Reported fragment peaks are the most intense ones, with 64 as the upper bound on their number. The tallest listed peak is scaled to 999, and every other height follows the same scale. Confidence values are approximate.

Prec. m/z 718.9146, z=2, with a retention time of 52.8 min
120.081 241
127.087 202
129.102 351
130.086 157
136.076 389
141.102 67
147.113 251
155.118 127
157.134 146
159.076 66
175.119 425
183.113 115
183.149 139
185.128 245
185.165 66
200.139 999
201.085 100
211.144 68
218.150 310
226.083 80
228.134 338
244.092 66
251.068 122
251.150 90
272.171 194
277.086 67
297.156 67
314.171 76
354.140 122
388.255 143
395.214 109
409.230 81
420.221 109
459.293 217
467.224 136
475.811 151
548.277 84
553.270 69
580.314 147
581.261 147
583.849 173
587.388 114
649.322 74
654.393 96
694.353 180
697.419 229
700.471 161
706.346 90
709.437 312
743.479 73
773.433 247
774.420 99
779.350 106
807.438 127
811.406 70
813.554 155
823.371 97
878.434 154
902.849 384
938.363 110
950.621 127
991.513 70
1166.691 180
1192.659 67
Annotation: no ion series assigned
First choice: unidentified
Measured neutral mass: 1435.815 Da

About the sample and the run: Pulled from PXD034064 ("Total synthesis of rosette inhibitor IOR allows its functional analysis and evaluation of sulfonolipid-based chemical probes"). Protease used: trypsin.